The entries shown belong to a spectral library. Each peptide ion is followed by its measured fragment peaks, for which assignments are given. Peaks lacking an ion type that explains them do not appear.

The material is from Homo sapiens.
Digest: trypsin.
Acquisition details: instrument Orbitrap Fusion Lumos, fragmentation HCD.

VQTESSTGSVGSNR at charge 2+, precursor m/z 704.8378
peak 101.072 / 119 <Imm-Q>
peak 102.056 / 71 <Imm-E>
peak 175.120 / 285 <y1>
peak 200.140 / 73 <a2>
peak 211.109 / 565 <b2-NH3>
peak 228.136 / 1000 <b2>
peak 231.099 / 199 <int. TE>
peak 289.162 / 64 <y2>
peak 311.174 / 63 <b3-H2O>
peak 329.182 / 201 <b3>
peak 433.217 / 243 <y4>
peak 619.320 / 106 <y6>
peak 676.348 / 376 <y7>
peak 777.391 / 240 <y8>
peak 864.418 / 204 <y9>
peak 951.456 / 483 <y10>
peak 1181.547 / 704 <y12>
Conf.: almost certain

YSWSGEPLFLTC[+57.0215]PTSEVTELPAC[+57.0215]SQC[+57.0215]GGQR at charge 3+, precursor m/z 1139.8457
peak 102.055 / 29 <Imm-E>
peak 120.081 / 27 <Imm-F>
peak 133.043 / 64 <Imm-C(cam)>
peak 136.075 / 74 <Imm-Y>
peak 141.102 / 37 <int. PA-CO>
peak 145.061 / 12 <int. SG>
peak 159.091 / 137 <Imm-W>
peak 169.097 / 58 <int. PA>
peak 175.119 / 82 <y1>
peak 183.113 / 31 <int. VT-H2O>
peak 183.149 / 42 <int. PL-CO>
peak 197.128 / 11 <int. LT-H2O>
peak 199.107 / 29 <int. PT>
peak 201.123 / 13 <int. VT>
peak 203.101 / 12 <int. TE-CO>
peak 211.144 / 64 <int. PL>
peak 215.140 / 11 <int. LT>
peak 217.082 / 29 <int. SE>
peak 231.097 / 68 <int. TE>
peak 261.162 / 18 <int. LF>
peak 262.086 / 30 <int. TC[+57.0215]>
peak 274.120 / 27 <int. SW>
peak 316.150 / 13 <int. SEV>
peak 329.128 / 34 <int. PAC[+57.0215]>
peak 344.182 / 29 <int. TEL>
peak 358.211 / 54 <int. PLF>
peak 359.137 / 50 <int. TC[+57.0215]P>
peak 415.182 / 60 <int. PTSE>
peak 417.221 / 66 <y4>
peak 419.169 / 40 <b3-H2O>
peak 471.293 / 13 <int. PLFL>
peak 476.691 / 11 <y8++>
peak 506.202 / 42 <b4-H2O>
peak 514.250 / 59 <int. PTSEV>
peak 524.210 / 24 <b4>
peak 560.735 / 266 <y10++>
peak 572.346 / 14 <int. PLFLT>
peak 577.249 / 83 <y5>
peak 615.298 / 13 <int. PTSEVT>
peak 617.275 / 37 <y11++>
peak 682.283 / 26 <a6>
peak 692.267 / 65 <b6-H2O>
peak 705.305 / 35 <y6>
peak 710.276 / 84 <b6>
peak 732.374 / 35 <int. PLFLTC[+57.0215]>
peak 775.325 / 32 <y7-NH3>
peak 792.341 / 97 <y7>
peak 920.411 / 42 <b8>
peak 952.369 / 98 <y8>
peak 1023.403 / 59 <y9>
peak 1049.459 / 14 <b9-H2O>
peak 1067.490 / 72 <b9>
peak 1103.440 / 24 <y10-NH3>
peak 1120.460 / 1000 <y10>
peak 1180.565 / 34 <b10>
peak 1233.541 / 141 <y11>
peak 1362.579 / 44 <y12>
peak 1441.637 / 27 <b12>
peak 1463.641 / 64 <y13>
Conf.: almost certain

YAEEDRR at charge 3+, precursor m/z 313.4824
peak 102.056 / 69 <Imm-E>
peak 112.088 / 74 <Imm-R-NH3>
peak 136.076 / 1000 <Imm-Y>
peak 166.114 / 45 <y2++>
peak 173.093 / 95 <int. AE-CO>
peak 175.120 / 128 <y1>
peak 201.087 / 68 <int. AE>
peak 207.114 / 55 <a2>
peak 331.221 / 12 <y2>
peak 388.189 / 48 <y6++>
peak 429.222 / 12 <y3-NH3>
peak 558.265 / 50 <y4-NH3>
peak 687.307 / 12 <y5-NH3>
Conf.: highly likely

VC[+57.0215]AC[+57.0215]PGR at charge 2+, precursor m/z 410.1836
peak 112.087 / 32 <Imm-R-NH3>
peak 133.044 / 207 <Imm-C(cam)>
peak 175.120 / 144 <y1>
peak 204.081 / 146 <int. C[+57.0215]A-CO>
peak 232.077 / 116 <int. C[+57.0215]A>
peak 232.112 / 159 <a2>
peak 232.138 / 17 <y2>
peak 245.116 / 10 <y4++>
peak 260.107 / 248 <b2>
peak 312.167 / 199 <y3-NH3>
peak 329.194 / 403 <y3>
peak 331.144 / 30 <b3>
peak 360.650 / 56 <y6++>
peak 392.108 / 73 <int. C[+57.0215]AC[+57.0215]>
peak 471.215 / 11 <y4-H2O>
peak 472.199 / 44 <y4-NH3>
peak 489.225 / 330 <y4>
peak 560.263 / 1000 <y5>
peak 720.293 / 485 <y6>
Conf.: almost certain

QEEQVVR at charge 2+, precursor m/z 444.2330
peak 101.072 / 406 <a1>
peak 102.056 / 356 <Imm-E>
peak 158.092 / 106 <y1-NH3>
peak 175.119 / 1000 <y1>
peak 230.113 / 169 <a2>
peak 240.099 / 313 <b2-H2O>
peak 241.083 / 385 <b2-NH3>
peak 257.162 / 114 <y2-NH3>
peak 258.109 / 110 <b2>
peak 274.188 / 523 <y2>
peak 369.141 / 100 <b3-H2O>
peak 370.126 / 131 <b3-NH3>
peak 373.257 / 394 <y3>
peak 387.152 / 94 <b3>
peak 435.228 / 462 <parent-H2O++>
peak 484.287 / 172 <y4-NH3>
peak 497.198 / 45 <b4-H2O>
peak 501.317 / 286 <y4>
peak 596.267 / 50 <b5-H2O>
peak 612.350 / 156 <y5-H2O>
peak 613.335 / 40 <y5-NH3>
peak 630.358 / 412 <y5>
peak 759.399 / 109 <y6>
Conf.: almost certain

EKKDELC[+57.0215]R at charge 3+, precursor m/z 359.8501
peak 102.056 / 282 <a1>
peak 112.088 / 74 <Imm-R-NH3>
peak 133.044 / 129 <Imm-C(cam)>
peak 158.093 / 41 <y1-NH3>
peak 175.119 / 270 <y1>
peak 240.135 / 80 <b2-H2O>
peak 242.133 / 75 <b4-H2O++>
peak 318.125 / 143 <y2-NH3>
peak 335.151 / 1000 <y2>
peak 353.847 / 42 <parent-H2O+++>
peak 368.229 / 26 <b3-H2O>
peak 448.236 / 253 <y3>
peak 483.258 / 76 <b4-H2O>
peak 559.265 / 69 <y4-H2O>
peak 577.280 / 114 <y4>
peak 612.306 / 40 <b5-H2O>
peak 692.306 / 70 <y5>
Conf.: almost certain